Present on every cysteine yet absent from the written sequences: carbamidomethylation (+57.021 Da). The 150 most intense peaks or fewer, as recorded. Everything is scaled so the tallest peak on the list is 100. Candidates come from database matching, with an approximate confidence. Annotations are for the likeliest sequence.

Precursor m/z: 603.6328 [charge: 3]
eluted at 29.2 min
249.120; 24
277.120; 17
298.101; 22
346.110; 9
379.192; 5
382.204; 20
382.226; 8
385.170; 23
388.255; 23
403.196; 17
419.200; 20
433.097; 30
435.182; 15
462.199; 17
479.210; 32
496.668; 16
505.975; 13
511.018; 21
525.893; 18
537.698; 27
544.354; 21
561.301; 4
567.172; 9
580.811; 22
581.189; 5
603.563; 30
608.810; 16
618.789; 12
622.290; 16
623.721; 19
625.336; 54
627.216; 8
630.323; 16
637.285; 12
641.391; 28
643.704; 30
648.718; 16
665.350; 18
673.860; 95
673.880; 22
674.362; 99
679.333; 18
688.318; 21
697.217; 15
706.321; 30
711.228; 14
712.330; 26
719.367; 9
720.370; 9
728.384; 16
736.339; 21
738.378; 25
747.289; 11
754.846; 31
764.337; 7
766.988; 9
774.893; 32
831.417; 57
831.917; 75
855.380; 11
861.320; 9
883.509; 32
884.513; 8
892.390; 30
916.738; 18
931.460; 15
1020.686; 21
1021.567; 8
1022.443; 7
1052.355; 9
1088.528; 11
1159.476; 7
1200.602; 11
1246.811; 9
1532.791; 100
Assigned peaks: y3 = 388.26, y5 = 544.35, y6 = 641.39, y8 = 883.51, y11²⁺ = 625.34, y12²⁺ = 673.86, y13²⁺ = 738.38, y14 = 1532.79, y15²⁺ = 831.42, b2 = 277.12, y12-NH3²⁺ = 665.35, b9-H2O = 1022.44, a2 = 249.12, internal GEPT = 385.17, y12²⁺ 13C = 674.36, y15²⁺ 13C = 831.92, y8 13C = 884.51
Interpretation: FEGEPTQHNQPGVQLK (99%)
Molecular formula: C79H121N23O26
Precursor mass error: -4.8 ppm
Explained intensity: 42%
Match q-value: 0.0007
Neutral mass: 1807.877 Da

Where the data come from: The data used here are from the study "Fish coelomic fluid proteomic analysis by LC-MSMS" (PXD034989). Digest: trypsin. Mass spectrometer: timsTOF Pro.